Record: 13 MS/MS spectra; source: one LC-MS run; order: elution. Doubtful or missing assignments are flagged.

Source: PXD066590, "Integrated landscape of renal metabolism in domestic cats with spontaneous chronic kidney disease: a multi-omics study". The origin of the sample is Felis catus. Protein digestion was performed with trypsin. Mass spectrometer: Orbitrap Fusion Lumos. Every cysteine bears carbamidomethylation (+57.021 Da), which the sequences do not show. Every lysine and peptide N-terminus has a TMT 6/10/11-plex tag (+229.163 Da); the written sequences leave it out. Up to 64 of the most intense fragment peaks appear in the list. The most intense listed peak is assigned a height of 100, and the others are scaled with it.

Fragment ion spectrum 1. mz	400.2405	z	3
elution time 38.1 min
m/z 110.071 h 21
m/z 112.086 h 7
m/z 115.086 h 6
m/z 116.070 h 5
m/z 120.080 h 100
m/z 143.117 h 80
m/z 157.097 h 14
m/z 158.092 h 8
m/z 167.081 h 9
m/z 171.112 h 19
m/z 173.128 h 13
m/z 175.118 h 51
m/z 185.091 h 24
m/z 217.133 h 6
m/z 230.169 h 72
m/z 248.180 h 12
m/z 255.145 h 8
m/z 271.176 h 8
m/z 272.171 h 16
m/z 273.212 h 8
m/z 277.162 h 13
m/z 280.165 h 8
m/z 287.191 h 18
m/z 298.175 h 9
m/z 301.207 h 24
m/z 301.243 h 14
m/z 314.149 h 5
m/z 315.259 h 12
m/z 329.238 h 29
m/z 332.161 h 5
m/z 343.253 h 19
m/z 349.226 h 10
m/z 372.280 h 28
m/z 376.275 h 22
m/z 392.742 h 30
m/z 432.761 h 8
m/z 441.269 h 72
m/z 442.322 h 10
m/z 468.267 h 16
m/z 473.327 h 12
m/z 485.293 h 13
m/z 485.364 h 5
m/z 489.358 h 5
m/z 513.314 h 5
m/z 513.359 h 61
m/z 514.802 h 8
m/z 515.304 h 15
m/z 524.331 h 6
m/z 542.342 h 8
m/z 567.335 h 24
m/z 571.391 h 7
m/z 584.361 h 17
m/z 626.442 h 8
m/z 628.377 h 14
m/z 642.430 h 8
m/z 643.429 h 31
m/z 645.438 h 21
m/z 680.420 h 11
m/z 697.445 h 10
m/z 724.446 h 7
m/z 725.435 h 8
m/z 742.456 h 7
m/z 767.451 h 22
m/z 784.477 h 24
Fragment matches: none
Candidate sequences: no peptide assigned

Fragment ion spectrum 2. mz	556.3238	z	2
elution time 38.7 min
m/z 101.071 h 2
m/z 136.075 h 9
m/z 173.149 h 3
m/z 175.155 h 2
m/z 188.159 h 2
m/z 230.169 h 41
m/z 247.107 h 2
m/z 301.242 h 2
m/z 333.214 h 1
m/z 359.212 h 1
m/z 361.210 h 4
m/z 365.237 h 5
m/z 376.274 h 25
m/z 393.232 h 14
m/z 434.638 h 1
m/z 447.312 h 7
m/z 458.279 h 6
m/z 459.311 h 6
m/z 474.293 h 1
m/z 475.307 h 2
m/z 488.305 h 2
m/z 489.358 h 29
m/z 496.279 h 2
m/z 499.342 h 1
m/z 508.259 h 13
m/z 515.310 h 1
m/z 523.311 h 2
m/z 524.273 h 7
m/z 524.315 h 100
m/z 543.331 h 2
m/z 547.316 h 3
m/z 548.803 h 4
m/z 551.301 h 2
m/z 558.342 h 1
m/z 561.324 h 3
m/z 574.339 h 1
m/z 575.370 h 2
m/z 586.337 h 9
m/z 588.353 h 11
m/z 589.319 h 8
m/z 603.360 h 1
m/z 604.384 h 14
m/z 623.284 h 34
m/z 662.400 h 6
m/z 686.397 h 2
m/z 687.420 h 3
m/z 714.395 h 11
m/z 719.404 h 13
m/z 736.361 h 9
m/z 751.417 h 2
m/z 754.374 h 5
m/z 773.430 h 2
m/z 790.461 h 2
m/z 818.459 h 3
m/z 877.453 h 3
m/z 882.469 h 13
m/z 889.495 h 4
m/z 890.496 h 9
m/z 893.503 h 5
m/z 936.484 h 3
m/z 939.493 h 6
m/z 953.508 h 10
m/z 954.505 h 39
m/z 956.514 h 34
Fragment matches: none
Candidate sequences: unidentified

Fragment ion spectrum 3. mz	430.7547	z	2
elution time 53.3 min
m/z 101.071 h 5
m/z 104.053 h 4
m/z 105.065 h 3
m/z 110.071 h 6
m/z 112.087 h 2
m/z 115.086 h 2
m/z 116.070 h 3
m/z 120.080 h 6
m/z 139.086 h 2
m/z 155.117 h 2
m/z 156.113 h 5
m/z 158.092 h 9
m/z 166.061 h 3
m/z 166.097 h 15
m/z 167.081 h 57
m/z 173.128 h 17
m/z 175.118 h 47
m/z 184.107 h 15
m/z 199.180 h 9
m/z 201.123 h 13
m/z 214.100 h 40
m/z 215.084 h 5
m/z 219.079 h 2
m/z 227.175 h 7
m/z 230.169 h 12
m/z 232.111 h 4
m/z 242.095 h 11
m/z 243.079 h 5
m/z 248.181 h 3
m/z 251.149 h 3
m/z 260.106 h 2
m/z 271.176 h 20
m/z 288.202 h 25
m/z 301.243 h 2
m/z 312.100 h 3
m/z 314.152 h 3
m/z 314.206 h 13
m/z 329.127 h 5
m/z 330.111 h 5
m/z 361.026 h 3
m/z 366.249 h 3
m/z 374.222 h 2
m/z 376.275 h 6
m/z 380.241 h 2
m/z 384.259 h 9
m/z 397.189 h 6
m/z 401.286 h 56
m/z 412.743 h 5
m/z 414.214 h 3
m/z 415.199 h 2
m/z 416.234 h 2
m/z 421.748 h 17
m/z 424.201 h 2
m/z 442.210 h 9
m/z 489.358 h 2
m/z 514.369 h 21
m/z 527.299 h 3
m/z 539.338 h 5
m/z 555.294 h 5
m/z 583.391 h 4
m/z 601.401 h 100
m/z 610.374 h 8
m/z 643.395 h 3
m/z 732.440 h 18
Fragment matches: none
Candidate sequences: not identified

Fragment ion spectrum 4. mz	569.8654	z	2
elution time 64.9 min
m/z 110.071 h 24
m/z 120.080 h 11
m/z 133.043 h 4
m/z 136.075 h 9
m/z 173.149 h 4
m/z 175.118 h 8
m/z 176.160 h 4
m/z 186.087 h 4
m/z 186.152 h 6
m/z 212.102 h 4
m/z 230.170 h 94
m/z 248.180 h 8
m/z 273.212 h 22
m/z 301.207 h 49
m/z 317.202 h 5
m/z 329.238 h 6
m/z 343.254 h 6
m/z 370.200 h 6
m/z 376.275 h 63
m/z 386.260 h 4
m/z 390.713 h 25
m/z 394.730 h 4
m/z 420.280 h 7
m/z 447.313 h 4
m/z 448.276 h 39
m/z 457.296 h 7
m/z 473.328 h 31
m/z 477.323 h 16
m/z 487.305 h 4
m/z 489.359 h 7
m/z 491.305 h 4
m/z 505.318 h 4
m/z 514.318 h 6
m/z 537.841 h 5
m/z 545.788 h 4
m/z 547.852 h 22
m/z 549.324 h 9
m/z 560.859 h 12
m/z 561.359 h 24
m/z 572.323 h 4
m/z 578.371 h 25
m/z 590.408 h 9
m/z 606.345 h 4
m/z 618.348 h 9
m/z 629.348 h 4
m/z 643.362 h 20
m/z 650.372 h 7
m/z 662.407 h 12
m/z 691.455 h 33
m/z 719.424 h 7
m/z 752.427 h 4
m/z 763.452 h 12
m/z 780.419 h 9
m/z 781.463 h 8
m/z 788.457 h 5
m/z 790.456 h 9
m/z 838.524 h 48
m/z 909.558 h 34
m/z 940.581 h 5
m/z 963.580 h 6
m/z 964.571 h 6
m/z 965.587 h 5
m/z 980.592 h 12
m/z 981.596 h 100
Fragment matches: none
Candidate sequences: unidentified

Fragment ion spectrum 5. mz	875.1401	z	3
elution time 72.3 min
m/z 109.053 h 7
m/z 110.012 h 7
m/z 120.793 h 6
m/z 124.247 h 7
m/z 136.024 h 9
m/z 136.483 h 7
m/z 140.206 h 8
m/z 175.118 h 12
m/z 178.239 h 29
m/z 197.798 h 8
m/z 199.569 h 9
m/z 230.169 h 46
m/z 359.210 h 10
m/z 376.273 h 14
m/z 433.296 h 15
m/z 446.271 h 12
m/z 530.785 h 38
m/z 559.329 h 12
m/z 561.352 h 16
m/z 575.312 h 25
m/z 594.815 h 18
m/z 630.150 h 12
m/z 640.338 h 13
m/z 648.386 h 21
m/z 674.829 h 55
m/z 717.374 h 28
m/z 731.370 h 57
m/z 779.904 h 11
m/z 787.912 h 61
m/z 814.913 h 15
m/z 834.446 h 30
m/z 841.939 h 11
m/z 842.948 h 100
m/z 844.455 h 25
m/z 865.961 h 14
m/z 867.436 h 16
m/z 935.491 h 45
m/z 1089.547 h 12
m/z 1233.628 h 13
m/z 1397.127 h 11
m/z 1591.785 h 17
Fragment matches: none
Candidate sequences: unknown

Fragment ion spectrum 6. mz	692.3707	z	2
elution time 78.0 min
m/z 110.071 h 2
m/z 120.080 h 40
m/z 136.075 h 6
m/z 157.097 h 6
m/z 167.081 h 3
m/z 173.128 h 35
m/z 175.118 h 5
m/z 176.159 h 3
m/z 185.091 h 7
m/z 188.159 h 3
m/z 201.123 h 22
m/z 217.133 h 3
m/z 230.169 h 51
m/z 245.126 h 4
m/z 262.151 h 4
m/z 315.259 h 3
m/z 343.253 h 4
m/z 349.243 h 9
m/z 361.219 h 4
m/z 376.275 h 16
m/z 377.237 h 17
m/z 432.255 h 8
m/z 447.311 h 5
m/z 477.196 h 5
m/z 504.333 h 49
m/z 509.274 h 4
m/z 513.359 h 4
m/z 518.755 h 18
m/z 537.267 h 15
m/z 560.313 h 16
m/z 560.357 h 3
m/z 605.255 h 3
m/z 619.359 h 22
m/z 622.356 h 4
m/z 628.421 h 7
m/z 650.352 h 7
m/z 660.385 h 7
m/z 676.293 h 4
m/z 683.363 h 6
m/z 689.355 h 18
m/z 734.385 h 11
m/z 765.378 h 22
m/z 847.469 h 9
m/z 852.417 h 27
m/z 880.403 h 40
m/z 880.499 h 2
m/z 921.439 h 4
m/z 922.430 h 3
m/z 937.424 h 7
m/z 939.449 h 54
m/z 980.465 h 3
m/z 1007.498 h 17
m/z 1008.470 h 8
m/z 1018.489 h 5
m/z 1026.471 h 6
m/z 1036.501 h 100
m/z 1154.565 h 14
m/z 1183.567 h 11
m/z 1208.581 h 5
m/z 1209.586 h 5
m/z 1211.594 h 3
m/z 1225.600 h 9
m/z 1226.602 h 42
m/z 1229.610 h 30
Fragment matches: none
Candidate sequences: not identified

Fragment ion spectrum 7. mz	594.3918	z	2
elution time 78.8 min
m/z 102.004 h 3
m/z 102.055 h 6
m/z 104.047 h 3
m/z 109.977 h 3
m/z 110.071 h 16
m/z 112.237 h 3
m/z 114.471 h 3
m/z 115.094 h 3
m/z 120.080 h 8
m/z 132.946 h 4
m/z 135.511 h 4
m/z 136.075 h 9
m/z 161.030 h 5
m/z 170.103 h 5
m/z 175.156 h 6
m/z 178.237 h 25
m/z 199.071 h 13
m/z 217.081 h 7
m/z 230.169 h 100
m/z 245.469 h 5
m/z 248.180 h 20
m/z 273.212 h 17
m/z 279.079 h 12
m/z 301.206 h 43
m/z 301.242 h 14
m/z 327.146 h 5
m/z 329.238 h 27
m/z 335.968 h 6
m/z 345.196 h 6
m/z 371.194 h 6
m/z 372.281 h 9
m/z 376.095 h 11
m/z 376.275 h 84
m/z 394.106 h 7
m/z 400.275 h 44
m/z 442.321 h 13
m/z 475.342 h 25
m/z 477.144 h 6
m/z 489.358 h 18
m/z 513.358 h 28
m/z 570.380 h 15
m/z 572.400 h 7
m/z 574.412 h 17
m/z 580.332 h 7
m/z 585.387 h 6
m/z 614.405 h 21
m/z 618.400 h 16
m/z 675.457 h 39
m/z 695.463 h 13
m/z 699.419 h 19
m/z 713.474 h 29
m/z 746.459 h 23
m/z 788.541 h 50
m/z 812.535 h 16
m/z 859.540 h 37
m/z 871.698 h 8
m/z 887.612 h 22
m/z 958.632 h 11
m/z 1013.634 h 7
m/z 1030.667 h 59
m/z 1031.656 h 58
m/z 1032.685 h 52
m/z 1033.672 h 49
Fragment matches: none
Candidate sequences: unknown

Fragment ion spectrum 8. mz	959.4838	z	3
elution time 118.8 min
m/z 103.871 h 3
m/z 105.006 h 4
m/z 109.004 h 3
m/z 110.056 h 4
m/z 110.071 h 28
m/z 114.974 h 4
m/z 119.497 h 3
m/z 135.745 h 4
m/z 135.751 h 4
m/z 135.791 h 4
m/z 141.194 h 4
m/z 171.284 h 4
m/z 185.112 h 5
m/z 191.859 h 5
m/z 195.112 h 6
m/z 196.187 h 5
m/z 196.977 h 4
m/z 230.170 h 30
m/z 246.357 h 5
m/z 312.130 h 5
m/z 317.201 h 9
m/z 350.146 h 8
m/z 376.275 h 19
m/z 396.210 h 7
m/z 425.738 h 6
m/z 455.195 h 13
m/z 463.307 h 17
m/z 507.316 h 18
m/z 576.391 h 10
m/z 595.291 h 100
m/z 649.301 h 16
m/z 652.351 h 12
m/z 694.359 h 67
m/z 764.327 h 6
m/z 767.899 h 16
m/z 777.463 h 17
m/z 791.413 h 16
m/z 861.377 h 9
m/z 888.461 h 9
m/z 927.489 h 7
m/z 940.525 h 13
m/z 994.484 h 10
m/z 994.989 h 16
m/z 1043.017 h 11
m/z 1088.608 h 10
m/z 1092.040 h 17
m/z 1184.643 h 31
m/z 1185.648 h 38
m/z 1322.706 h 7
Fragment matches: none
Candidate sequences: unidentified
Some peaks fit a peptide that may have been co-isolated: SYDVPPPPMEPDHPFYSNISK (3+), giving y1 376.275, y2 463.307, y3 576.391, b3 595.291, b4 694.359, y5 777.463, b5 791.413, b6 888.461, y6 940.525

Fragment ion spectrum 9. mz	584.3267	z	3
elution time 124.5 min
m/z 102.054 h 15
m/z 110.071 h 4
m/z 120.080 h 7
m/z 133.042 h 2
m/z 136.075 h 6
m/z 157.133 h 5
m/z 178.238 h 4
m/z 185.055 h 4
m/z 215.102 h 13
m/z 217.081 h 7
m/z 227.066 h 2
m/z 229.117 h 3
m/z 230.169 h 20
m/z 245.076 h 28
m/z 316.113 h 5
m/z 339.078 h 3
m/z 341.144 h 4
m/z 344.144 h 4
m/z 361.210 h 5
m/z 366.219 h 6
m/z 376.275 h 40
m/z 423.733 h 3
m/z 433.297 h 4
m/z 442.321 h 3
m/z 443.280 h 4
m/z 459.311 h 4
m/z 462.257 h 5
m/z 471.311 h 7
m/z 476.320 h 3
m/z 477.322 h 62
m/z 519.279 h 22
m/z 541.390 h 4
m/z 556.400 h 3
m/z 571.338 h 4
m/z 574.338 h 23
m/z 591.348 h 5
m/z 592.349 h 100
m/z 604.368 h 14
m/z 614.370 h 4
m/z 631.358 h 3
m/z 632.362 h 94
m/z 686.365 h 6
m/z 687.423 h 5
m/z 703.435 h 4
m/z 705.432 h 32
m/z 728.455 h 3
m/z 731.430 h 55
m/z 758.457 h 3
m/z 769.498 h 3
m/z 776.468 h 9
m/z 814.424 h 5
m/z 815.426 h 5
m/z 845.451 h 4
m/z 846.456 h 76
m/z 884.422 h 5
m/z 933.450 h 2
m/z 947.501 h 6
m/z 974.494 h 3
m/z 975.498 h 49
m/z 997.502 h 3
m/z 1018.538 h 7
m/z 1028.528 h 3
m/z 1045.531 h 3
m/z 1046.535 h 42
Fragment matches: none
Candidate sequences: unknown

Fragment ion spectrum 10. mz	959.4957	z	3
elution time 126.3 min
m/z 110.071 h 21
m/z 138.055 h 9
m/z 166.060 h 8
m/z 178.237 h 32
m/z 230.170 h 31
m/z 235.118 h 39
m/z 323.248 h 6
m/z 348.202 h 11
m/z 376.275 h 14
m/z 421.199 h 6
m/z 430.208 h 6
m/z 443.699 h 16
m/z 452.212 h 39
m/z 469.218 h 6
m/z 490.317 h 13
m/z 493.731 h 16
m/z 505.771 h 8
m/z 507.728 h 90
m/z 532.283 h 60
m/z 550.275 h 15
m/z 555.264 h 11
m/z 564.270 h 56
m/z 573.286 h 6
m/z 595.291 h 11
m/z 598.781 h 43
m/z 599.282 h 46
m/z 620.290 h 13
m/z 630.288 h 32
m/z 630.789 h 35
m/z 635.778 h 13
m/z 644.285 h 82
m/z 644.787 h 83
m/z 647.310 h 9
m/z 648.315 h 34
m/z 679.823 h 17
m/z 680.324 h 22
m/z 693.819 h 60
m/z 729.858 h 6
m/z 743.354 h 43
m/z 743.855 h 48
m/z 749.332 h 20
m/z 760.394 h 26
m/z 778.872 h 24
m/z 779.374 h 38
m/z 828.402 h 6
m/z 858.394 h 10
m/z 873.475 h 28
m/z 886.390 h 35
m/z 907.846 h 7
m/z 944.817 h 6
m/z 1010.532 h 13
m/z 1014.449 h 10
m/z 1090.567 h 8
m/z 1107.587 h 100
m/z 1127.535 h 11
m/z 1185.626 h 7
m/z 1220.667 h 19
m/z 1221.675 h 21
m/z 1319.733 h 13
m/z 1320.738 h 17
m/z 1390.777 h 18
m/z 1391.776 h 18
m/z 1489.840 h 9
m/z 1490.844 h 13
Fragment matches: none
Candidate sequences: unknown

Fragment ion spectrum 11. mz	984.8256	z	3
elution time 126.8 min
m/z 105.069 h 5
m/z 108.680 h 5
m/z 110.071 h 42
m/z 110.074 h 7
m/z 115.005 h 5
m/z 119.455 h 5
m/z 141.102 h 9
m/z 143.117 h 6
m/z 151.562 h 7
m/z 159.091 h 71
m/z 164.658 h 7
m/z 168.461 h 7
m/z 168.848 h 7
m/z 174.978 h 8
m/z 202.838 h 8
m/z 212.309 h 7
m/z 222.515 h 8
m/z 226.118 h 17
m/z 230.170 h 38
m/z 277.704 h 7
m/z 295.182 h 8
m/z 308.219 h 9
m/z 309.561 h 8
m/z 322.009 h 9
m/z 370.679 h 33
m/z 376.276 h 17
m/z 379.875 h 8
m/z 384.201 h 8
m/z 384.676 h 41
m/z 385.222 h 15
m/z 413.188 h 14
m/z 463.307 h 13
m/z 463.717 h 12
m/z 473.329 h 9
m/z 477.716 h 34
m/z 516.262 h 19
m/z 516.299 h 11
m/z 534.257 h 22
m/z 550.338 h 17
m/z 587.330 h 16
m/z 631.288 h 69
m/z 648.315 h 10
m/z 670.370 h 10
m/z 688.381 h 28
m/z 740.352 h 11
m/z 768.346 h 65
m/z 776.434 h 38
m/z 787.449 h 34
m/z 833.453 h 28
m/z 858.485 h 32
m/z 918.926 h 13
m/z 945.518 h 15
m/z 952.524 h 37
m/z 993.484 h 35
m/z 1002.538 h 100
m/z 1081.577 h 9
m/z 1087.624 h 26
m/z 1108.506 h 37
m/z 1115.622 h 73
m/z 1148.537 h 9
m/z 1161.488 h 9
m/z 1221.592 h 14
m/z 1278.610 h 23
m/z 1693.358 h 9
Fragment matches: none
Candidate sequences: no reliable match

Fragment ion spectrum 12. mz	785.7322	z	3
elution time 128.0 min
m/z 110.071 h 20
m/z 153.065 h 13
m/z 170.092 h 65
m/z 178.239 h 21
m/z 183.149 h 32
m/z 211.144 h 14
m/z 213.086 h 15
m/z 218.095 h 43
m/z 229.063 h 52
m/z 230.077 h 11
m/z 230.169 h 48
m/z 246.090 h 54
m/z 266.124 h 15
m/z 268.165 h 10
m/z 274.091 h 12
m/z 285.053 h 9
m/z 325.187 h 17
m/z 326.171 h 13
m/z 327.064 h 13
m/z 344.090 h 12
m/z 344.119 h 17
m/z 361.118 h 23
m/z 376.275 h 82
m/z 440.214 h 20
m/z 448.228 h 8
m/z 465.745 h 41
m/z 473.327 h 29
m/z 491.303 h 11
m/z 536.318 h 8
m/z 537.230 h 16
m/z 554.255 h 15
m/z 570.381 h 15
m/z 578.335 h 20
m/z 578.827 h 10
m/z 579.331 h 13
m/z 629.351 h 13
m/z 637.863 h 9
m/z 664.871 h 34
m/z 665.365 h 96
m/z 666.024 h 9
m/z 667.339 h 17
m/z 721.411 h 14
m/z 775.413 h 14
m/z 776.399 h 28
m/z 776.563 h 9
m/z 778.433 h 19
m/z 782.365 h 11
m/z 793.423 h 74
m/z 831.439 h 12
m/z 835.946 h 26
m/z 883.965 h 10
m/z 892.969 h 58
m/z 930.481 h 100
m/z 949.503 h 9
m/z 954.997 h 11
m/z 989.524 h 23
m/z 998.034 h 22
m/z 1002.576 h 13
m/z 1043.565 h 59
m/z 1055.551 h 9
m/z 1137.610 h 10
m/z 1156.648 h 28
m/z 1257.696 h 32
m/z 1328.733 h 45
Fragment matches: none
Candidate sequences: no confident match

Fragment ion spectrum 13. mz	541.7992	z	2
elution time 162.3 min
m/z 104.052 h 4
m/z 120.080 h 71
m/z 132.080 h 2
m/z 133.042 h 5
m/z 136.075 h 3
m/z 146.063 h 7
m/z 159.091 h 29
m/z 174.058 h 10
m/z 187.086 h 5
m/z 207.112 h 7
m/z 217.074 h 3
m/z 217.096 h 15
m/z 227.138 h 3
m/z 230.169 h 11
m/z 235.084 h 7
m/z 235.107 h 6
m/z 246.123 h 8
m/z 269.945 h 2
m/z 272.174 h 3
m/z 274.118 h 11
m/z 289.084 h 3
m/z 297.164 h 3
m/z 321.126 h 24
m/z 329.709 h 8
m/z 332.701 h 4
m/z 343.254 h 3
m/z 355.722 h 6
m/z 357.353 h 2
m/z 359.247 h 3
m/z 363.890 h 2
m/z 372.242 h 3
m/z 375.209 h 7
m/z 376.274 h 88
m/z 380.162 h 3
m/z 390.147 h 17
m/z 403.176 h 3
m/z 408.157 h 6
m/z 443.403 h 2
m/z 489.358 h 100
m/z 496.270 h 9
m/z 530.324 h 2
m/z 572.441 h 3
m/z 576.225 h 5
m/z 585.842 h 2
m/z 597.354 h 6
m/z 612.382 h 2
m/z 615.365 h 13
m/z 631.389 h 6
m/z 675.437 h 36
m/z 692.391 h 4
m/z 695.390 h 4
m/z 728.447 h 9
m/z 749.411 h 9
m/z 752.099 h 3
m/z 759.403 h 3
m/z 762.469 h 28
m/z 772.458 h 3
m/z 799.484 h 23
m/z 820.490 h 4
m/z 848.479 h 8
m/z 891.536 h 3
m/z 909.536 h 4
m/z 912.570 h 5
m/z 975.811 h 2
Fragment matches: none
Candidate sequences: not identified